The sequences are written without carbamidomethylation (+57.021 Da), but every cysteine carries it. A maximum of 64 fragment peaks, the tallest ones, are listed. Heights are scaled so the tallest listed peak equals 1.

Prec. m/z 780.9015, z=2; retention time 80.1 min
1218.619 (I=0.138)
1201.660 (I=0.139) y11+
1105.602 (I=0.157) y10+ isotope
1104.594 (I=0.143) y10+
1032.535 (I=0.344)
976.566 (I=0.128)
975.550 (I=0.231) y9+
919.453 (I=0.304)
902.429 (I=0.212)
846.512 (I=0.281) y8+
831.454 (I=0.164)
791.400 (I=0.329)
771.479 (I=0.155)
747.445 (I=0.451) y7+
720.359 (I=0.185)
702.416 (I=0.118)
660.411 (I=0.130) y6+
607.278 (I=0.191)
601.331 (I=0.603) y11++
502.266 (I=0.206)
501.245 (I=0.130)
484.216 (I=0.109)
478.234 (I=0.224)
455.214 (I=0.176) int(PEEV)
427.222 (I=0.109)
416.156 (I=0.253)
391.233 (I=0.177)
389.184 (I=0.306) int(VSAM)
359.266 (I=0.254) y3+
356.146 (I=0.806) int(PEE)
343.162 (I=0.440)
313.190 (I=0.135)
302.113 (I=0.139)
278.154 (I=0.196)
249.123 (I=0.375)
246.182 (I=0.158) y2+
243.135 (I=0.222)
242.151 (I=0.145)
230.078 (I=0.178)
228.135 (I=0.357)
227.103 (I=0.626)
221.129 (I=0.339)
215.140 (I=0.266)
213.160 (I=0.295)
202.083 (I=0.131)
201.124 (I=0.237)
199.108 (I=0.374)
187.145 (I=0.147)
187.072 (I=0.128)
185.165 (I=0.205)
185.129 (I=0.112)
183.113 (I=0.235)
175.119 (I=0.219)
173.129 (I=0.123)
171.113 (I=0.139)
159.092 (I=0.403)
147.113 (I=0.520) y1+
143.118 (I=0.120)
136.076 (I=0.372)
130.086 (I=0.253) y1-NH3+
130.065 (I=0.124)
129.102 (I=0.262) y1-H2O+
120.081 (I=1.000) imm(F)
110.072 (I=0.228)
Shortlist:
1. [Gln->pyro-Glu]-QFTPEEVSAMVLVK (confidence 99%)
PTMs: cyclisation to pyroglutamate on the N-terminus | Monoisotopic mass: 1559.7905 Da | Precursor error: -1.3 ppm | Intensity explained: 36% | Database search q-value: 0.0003 | Stretches of unproven order: Q1-T3, A9-V11

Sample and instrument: The digest was prepared with trypsin. The spectra were recorded with HCD fragmentation.